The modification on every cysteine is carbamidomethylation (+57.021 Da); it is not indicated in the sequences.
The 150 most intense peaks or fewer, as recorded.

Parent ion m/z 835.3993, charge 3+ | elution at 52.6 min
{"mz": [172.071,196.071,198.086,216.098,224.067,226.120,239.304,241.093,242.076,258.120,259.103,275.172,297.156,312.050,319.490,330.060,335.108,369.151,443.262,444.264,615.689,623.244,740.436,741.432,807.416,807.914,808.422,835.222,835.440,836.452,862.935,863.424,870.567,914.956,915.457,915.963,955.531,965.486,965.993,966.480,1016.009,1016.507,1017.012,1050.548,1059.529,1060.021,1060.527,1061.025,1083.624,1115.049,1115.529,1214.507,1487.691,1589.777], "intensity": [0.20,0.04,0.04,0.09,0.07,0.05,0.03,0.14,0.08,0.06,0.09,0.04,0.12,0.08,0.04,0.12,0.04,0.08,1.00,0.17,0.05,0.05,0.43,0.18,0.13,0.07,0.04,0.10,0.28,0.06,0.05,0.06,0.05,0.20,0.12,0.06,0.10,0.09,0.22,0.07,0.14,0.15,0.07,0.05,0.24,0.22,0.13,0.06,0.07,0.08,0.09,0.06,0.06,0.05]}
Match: NGSQSTTSQSNDVDKSQPSIPAQK, 99%
Theoretical neutral mass: 2503.1787 Da
Mass error: -1.0 ppm
Bond coverage: 12 of 23
Marked peaks:
- 275.172: y2 +QK
- 443.262: y4 +PA
- 740.436: y7 +PSI
- 955.531: y9 +SQ
- 1083.624: y10 +K
- 807.416: y15++
- 914.956: y17++ +SQ
- 965.486: y18++ +T
- 1016.009: y19++ +T
- 1059.529: y20++ +S
- 172.071: b2 +NG
- 259.103: b3 +S
- 1115.529: b22++
- 862.935: y16-NH3++
- 1115.049: y21-NH3++
- 241.093: b3-H2O
- 242.076: b3-NH3
- 369.151: b4-H2O
- 216.098: int(SQ)
- 226.120: int(QP)
- 297.156: int(PAQ)
- 444.264: y4 M+1
- 807.914: y15++ M+1
- 808.422: y15++ M+2
- 915.457: y17++ M+1
- 915.963: y17++ M+2
- 1016.507: y19++ M+1
- 1017.012: y19++ M+2
- 1060.021: y20++ M+1
- 1060.527: y20++ M+2
- 1061.025: y20++ M+3

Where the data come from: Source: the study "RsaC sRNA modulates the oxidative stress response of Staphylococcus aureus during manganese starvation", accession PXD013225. The analysed material came from Staphylococcus aureus. Protease: trypsin.